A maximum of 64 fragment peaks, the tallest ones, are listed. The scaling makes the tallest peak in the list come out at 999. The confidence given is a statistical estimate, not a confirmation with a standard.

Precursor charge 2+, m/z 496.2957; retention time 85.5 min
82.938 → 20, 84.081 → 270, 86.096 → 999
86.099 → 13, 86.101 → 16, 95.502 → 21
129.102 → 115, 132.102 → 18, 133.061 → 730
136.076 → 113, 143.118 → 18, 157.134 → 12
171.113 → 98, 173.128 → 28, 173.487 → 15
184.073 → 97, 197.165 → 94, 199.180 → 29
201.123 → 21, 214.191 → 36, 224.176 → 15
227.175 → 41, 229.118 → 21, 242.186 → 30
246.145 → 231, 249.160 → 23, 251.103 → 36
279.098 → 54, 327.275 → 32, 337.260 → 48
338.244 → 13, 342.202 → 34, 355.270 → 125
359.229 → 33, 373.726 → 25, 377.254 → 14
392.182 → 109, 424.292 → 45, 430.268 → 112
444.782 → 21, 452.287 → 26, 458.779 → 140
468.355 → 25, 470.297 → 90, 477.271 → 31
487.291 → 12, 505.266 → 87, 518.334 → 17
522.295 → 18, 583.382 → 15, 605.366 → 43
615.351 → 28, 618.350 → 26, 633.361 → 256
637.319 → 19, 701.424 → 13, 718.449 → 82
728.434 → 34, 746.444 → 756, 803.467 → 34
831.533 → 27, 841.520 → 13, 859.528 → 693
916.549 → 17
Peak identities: y2 +GG = 133.06, y3 +L = 246.15, y4 +I = 359.23, y5 +Y = 522.30, y6 +D = 637.32, b2 +KL = 242.19, b3 +I = 355.27, b4 +D = 470.30, b5 +Y = 633.36, b6 +I = 746.44, b6++ = 373.73, b7 +L = 859.53, b7++ = 430.27, b8 +G = 916.55, b8++ = 458.78, b2-H2O = 224.18, b3-H2O = 337.26, b3-NH3 = 338.24, b4-H2O = 452.29, b5-H2O = 615.35, b6-H2O = 728.43, b7-H2O = 841.52, a2 = 214.19, a3 = 327.28, a5 = 605.37, a6 = 718.45, a7 = 831.53, prec-H2O++ = 487.29, int. LG-CO = 143.12, int. LG = 171.11, int. LI-CO = 199.18, int. ID-CO = 201.12, int. LI = 227.18, int. ID = 229.12, int. DY-CO = 251.10, int. DY = 279.10, int. LID = 342.20, int. IDY = 392.18, int. LIDY = 505.27, imm K-NH3 = 84.08, imm L/I = 86.10, imm Y = 136.08
Best hit: KLIDYILGG 0.99
Modified residues: none
Calculated mass: 990.5750 Da
Intensity explained: 89%
Cleavages seen: 7 of 8
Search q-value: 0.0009
Taxon: Homo sapiens
Observed mass: 990.577 Da
Residues whose order the peaks leave open: K1-L2

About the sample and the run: Species: Homo sapiens. Protease: none. Spectra were acquired by HCD fragmentation; the instrument was Orbitrap Fusion.